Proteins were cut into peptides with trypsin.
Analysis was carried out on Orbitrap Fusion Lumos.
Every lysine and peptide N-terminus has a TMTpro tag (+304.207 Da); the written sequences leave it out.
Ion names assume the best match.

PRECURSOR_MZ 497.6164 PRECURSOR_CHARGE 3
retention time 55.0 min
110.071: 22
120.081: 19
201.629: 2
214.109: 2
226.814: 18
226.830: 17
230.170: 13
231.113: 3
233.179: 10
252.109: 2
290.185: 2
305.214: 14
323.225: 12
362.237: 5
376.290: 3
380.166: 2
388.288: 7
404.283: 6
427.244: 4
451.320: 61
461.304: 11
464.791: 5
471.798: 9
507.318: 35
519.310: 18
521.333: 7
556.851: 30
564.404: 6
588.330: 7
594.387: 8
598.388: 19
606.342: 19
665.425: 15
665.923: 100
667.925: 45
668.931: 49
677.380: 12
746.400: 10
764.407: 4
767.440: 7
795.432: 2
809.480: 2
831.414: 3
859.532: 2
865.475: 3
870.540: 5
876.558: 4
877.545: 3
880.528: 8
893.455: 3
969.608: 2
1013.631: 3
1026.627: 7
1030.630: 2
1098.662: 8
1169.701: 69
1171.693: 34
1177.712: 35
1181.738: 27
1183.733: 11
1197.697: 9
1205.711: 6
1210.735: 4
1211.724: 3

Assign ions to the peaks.
  451.320 y(1) +K
  598.388 y(2) +F
  404.283 b(1) +V
  519.310 b(2) +D
  606.342 b(3) +S
  677.380 b(4) +A
  764.407 b(5) +S
  893.455 b(6) +E
  588.330 b(3)-H2O
  746.400 b(5)-H2O
  376.290 a(1)
  120.081 imm F
  305.214 intact tag

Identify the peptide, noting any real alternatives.
VDSASEFK
Probability: 0.99

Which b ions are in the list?
b1, b2, b3, b4, b5 and b6.

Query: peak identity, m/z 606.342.
m/z 606.342 is b(3): the first 3 residues (VDS), charge 1+.

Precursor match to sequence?
We calculate m/z 497.6164, so the error is 0.0 ppm.

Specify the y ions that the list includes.
y1 and y2.